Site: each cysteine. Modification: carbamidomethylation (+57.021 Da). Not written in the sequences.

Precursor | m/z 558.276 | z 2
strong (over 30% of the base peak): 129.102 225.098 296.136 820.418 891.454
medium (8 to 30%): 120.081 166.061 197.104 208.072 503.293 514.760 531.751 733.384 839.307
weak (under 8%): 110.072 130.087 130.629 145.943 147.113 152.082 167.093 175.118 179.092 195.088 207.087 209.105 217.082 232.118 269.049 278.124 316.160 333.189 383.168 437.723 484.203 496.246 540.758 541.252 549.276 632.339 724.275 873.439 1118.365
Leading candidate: SHASTEAVASR [almost certain]
Mods: none; Molecular formula: C44H74N16O18; Calculated mass: 1114.5367 Da; Share of listed intensity explained: 71%; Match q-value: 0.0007; From protein: dITP/XTP pyrophosphatase (rdgB, Q2SY75); Position in protein: 2-12; Observed mass: 1114.537 Da
Labelled peaks: y_1 175.118, y_3 333.189, y_5 503.293, y_6 632.339, y_7 733.384, y_8 820.418, y_9 891.454, y_10++ 514.760, b_2 225.098, b_3 296.136, b_4 383.168, y_3-NH3 316.160, y_9-H2O 873.439, b_2-H2O 207.087, b_3-H2O 278.124, a_2 197.104, prec-H2O++ 549.276, int. HA 209.105, immonium H 110.072

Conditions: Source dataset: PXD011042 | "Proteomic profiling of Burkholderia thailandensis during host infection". The study covers Homo sapiens and Burkholderia thailandensis. The sample: extract: total lysate (input); fraction: gel band 9. The proteins underwent trypsin digestion. Mass spectrometer used: Q Exactive.